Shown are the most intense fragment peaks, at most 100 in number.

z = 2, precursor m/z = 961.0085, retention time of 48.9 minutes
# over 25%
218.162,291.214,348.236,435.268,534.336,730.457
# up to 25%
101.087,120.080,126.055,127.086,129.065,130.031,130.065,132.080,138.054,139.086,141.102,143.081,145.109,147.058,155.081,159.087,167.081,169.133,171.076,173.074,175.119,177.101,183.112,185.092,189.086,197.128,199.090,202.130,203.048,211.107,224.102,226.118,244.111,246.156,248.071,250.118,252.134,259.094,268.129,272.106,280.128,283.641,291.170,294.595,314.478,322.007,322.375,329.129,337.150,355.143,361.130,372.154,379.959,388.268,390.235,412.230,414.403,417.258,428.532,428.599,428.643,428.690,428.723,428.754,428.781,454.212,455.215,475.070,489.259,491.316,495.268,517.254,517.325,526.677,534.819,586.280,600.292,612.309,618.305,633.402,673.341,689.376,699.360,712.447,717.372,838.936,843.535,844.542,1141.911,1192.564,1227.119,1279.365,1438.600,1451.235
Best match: [iTRAQ4plex]-TPC[Propionamide]TVSC[Carbamidomethyl]NIPVVSGK[iTRAQ4plex], probability 75%; else other, probability 25%
Measured neutral mass: 1920.002 Da
Assignments: 145.109 = whole tag | 169.133 = internal PV-CO | 197.128 = internal PV | 218.162 = a1 | 244.111 = internal PC[Propionamide]-CO | 246.156 = b1 | 248.071 = internal SC[Carbamidomethyl] | 272.106 = internal PC[Propionamide] | 291.214 = y1 | 348.236 = y2 | 417.258 = y3-H2O | 435.268 = y3 | 489.259 = a3 | 517.254 = b3 | 534.336 = y4 | 600.292 = b4-H2O | 618.305 = b4 | 633.402 = y5 | 689.376 = a5 | 699.360 = b5-H2O | 712.447 = y6-H2O | 717.372 = b5 | 730.457 = y6 | 843.535 = y7

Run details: Organism of origin: Homo sapiens. Sample details: material: brain vessel tissue; groups in itraq mix: control and three intracranial aneurysm subgroups (pooled). The proteins had been digested by trypsin. Tandem mass spectra were obtained on LTQ Orbitrap by means of HCD fragmentation.